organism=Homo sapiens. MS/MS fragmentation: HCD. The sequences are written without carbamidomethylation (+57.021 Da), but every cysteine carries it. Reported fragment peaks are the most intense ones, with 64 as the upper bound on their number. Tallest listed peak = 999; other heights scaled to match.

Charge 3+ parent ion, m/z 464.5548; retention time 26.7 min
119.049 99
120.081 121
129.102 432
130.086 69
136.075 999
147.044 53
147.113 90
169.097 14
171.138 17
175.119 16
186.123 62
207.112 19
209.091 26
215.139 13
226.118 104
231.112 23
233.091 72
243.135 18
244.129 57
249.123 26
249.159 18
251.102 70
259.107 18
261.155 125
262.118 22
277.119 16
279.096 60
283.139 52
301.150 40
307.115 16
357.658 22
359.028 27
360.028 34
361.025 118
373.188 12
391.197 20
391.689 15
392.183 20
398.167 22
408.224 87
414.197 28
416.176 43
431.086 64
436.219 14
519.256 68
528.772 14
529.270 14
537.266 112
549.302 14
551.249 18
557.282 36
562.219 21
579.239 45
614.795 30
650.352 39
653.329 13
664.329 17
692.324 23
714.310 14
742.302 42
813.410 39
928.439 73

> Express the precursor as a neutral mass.
1390.643 Da = 3 × (m/z − 1.00728).

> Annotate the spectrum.
147.113 → y1 +K
261.155 → y2 +N
408.224 → y3 +F
537.266 → y4 +E
650.352 → y5 +I
813.410 → y6 +Y
928.439 → y7 +D
528.772 → y8++ +K
557.282 → y9++ +G
614.795 → y10++ +D
279.096 → b2 +YD
579.239 → b5 +GKD
742.302 → b6 +Y
129.102 → y1-H2O
130.086 → y1-NH3
244.129 → y2-NH3
391.197 → y3-NH3
519.256 → y4-H2O
562.219 → b5-NH3
251.102 → a2
551.249 → a5
714.310 → a6
186.123 → internal GK
215.139 → internal IE-CO
243.135 → internal IE
249.123 → internal EF-CO
259.107 → internal EF-H2O
262.118 → internal FN
277.119 → internal EF
301.150 → internal DGK
392.183 → internal DYI
416.176 → internal DGKD
120.081 → immonium F
136.075 → immonium Y
529.270 → y8++ isotope

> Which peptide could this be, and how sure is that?
YDGKDYIEFNK
Assignment confidence: 99%
Alternatives: -

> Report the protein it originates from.
Zinc-alpha-2-glycoprotein (AZGP1, P25311), residues 139 to 149.